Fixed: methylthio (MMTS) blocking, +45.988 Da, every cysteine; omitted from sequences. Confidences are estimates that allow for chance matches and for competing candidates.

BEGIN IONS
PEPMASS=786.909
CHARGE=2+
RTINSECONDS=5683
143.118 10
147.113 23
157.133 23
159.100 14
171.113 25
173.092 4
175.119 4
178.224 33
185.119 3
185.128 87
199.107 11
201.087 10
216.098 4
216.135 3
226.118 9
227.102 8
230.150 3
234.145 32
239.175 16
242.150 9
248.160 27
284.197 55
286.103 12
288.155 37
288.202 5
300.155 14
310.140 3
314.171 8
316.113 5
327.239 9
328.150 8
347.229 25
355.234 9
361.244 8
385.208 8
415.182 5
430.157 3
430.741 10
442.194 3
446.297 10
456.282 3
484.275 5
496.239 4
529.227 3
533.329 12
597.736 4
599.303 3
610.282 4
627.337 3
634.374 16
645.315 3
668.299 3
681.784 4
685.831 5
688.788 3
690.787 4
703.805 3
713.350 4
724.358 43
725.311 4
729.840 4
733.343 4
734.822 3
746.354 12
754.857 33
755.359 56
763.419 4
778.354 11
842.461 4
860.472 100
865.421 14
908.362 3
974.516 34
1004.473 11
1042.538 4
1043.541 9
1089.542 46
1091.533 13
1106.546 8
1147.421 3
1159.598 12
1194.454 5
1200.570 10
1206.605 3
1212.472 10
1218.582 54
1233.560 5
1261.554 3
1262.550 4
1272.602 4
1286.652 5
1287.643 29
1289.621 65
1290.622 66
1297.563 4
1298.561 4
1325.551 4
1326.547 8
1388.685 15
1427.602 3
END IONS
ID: LAVAEDNPETSVLSK, confident, 99%
Molecular formula: C67H113N17O26
Intensity explained: 63%
Source protein: TATA box-binding protein-associated factor RNA polymerase I subunit A (Taf1a, P97357)
Residues: 12-26
Organism: Mus musculus
Precursor neutral mass: 1571.803 Da
Peak labels:
143.118  internal-AV-CO
147.113  y1
157.133  a2
171.113  internal-AV
173.092  internal-AE-CO
185.128  b2
199.107  internal-PE-CO
201.087  internal-AE
216.135  y2-H2O
227.102  internal-PE
234.145  y2
242.150  internal-AVA
284.197  b3
288.155  internal-TSV
300.155  internal-VAE
310.140  internal-PET-H2O
316.113  internal-AED
327.239  a4
328.150  internal-PET
347.229  y3
355.234  b4
415.182  internal-VAED
430.157  internal-AEDN
430.741  y8++
442.194  internal-NPET
446.297  y4
456.282  a5
484.275  b5
533.329  y5
599.303  b6
627.337  internal-PETSVL
634.374  y6
645.315  y12++
713.350  b7
763.419  y7
842.461  y8-H2O
860.472  y8
974.516  y9
1089.542  y10
1200.570  y11-H2O
1218.582  y11
1272.602  y12-NH3
1289.621  y12
1290.622  y12 13C
1388.685  y13

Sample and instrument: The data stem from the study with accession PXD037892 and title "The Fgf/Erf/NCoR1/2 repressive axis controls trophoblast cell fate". In terms of species, the sample is from Mus musculus. Protease for the digest: trypsin. The fragmentation method was HCD.